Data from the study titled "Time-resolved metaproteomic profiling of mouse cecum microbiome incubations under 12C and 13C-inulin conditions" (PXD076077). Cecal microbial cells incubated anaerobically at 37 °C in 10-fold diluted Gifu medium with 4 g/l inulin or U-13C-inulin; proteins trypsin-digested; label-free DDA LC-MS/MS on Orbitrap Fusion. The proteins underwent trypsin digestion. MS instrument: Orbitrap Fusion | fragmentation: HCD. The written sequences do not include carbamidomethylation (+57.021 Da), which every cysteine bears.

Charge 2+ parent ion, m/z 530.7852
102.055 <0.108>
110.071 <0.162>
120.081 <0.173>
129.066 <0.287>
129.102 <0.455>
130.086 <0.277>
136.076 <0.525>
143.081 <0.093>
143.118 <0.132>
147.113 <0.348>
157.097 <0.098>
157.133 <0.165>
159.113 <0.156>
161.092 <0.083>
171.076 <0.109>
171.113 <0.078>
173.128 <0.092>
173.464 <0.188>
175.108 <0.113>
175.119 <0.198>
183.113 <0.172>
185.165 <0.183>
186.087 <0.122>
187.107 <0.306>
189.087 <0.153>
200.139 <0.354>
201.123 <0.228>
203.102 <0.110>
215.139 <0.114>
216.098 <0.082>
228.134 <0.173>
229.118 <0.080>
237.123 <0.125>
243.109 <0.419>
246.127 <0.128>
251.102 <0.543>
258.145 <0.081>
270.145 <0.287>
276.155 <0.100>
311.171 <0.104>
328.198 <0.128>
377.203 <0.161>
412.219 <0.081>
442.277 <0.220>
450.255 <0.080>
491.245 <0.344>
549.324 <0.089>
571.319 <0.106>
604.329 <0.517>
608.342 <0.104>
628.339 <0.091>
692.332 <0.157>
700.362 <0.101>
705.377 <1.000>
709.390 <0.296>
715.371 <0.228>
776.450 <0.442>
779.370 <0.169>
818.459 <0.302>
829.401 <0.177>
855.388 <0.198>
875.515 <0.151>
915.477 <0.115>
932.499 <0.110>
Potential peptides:
* GANLTINTEK	confident, 99%
PTMs: none; Monoisotopic mass: 1059.5560 Da; Mass error: -0.2 ppm; Cleavages seen: 8 of 9; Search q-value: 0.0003; Stretches of unproven order: G1-A2
Identified fragments: y(1) = 147.113; y(2) = 276.155; y(3) = 377.203; y(4) = 491.245; y(5) = 604.329; y(6) = 705.377; y(7) = 818.459; y(8) = 932.499; b(2) = 129.066; b(3) = 243.109; y(1)-H2O = 129.102; y(1)-NH3 = 130.086; y(2)-H2O = 258.145; y(8)-NH3 = 915.477; imm E = 102.055